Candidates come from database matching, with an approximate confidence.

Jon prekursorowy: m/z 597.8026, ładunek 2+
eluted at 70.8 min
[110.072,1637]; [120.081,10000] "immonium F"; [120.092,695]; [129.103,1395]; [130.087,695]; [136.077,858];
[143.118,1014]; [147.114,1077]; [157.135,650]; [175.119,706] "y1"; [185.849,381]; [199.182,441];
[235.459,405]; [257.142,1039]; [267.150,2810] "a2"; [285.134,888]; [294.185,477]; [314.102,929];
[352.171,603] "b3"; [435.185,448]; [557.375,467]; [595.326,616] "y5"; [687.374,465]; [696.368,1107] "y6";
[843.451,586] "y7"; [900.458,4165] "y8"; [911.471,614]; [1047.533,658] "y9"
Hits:
* FFGFTSSFVR (confidence 99%)
Modified residues: none | Intensity explained: 59% | Bonds covered: 6 of 9 | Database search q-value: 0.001 | Protein: Mitochondrial import receptor subunit TOM22 (TOM22, P49334) | Precursor neutral mass: 1193.591 Da | Cleavage: one end was not made by the enzyme | Order not shown by the fragments: S6-V9

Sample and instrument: Organism: Saccharomyces cerevisiae. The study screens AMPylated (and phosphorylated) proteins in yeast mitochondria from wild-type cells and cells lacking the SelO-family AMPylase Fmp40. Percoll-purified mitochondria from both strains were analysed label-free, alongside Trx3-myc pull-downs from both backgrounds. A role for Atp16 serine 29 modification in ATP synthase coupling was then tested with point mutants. Sample conditions: material: mitochondria; genotype: fmp40 deletion; method: Orbitrap Exploris 480, DDA positive mode. Enzymatic digestion was performed using trypsin. The technique used to fragment the peptides was HCD.